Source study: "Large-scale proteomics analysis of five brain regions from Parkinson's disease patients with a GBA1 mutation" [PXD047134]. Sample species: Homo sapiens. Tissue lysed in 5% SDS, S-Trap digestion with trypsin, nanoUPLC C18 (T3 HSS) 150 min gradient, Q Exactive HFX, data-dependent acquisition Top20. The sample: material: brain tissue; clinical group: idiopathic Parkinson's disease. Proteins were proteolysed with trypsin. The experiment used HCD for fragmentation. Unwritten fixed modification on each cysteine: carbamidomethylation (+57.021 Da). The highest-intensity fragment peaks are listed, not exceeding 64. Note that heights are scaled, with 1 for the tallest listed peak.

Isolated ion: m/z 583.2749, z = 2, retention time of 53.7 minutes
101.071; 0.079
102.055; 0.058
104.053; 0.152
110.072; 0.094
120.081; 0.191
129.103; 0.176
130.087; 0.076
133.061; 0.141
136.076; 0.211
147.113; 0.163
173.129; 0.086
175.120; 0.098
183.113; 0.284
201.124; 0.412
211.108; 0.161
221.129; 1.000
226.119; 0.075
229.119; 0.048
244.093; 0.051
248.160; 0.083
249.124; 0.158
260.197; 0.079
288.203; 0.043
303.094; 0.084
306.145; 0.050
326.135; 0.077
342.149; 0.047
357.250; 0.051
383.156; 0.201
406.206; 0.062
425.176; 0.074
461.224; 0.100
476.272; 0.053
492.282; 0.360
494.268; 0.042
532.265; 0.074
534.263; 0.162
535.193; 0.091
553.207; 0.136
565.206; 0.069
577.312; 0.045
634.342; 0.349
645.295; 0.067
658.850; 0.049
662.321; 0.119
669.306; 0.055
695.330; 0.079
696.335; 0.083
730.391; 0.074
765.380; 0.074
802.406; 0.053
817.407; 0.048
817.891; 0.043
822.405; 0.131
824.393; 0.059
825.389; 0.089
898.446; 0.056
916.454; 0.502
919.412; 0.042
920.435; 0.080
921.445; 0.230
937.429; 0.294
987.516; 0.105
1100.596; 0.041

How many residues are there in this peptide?
Length: 11 residues.

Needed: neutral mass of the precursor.
Evaluating 2 × (m/z − 1.00728) gives 1164.535 Da.

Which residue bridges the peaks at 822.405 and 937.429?
The two peaks differ by 115.024; this matches aspartate (D), residue mass 115.027.

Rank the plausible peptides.
EVDGMGTSEIK (confidence 0.99)

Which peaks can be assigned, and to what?
  102.055 a_1
  104.053 imm(M)
  129.103 y_1-H2O
  130.087 y_1-NH3
  147.113 y_1
  201.124 a_2
  211.108 b_2-H2O
  229.119 b_2
  260.197 y_2
  326.135 b_3-H2O
  383.156 b_4-H2O
  476.272 y_4
  634.342 y_6
  765.380 y_7
  822.405 y_8
  919.412 y_9-H2O
  937.429 y_9
Apparently also in the isolation window: TFGETHPFTK, charge 2, m/z 582.79; its peaks: y_2 248.160, b_2 249.124, b_3 306.145, y_4 492.282, y_6 730.391, y_8 916.454